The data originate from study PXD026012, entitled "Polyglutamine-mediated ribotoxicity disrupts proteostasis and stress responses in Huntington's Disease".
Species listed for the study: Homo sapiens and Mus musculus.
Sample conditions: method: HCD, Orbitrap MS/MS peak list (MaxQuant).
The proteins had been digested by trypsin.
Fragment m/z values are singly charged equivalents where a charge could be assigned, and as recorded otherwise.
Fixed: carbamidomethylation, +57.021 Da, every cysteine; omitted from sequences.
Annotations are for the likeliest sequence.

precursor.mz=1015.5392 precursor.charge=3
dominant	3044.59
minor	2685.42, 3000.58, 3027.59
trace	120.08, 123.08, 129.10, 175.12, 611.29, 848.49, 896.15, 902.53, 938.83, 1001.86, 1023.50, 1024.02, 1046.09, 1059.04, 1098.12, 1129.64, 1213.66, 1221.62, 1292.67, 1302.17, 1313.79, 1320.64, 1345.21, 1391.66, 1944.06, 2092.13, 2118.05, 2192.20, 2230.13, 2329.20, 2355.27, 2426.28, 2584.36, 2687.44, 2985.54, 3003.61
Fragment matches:
mz,ion
175.12,y(1) +R
902.53,y(8)
1129.64,y(10) +QV
848.49,y(15)(2+)
1944.06,y(17) +FT
1046.09,y(18)(2+) +F
2192.20,y(19) +T
2355.27,y(20) +Y
2426.28,y(21) +A
1213.66,y(21)(2+)
2584.36,y(23) +GT
1292.67,y(23)(2+)
2685.42,y(24) +T
2230.13,b(20)
1320.64,b(24)-H2O(2+)
3044.59,precursor
120.08,Imm-F
Ranking:
1. (carb)-STKTGTAYTFFTPNNIKQVSDLISVLR, 35%
Neutral mass: 3043.596 Da